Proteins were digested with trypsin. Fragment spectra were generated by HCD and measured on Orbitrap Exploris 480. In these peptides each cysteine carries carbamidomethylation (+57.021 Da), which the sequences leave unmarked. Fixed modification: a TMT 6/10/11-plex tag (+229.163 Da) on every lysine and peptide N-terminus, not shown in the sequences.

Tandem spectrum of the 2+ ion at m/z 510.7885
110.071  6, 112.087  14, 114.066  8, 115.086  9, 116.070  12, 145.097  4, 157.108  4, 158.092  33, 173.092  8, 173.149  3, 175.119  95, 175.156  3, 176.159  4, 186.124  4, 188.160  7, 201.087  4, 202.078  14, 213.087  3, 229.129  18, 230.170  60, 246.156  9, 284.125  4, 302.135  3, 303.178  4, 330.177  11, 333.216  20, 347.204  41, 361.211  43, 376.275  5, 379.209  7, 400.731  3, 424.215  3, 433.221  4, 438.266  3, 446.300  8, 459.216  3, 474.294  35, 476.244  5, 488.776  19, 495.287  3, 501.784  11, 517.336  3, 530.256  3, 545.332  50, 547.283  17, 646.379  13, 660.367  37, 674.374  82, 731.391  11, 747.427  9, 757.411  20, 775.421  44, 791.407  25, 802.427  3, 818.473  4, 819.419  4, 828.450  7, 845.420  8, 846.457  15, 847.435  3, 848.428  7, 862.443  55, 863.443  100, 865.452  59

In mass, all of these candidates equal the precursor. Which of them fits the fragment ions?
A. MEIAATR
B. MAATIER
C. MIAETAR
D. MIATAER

Answer: C
In terms of matched b and y ions, the counts are 6 for A, 4 for B, 12 for C and 9 for D.

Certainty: very strong, 99%
Peak assignments: y1 = 175.119, b4 = 674.374, whole tag = 230.170, b3 = 545.332, b5 = 775.421, b1 = 361.211, y3 = 347.204, y6 = 660.367, b2 = 474.294, y1-NH3 = 158.092, b5-H2O = 757.411, a1 = 333.216, y2-NH3 = 229.129, y5 = 547.283, b6 = 846.457, imm R-NH3 = 112.087, a4 = 646.379, precursor-H2O(2+) = 501.784, y3-NH3 = 330.177, a5 = 747.427, y2 = 246.156, internal TA = 173.092, a2 = 446.300, b6-H2O = 828.450, y4 = 476.244, internal TA-CO = 145.097, y1-H2O = 157.108, internal AET-H2O = 284.125, internal AE = 201.087, internal AET = 302.135, a3 = 517.336, y5-NH3 = 530.256, y4-NH3 = 459.216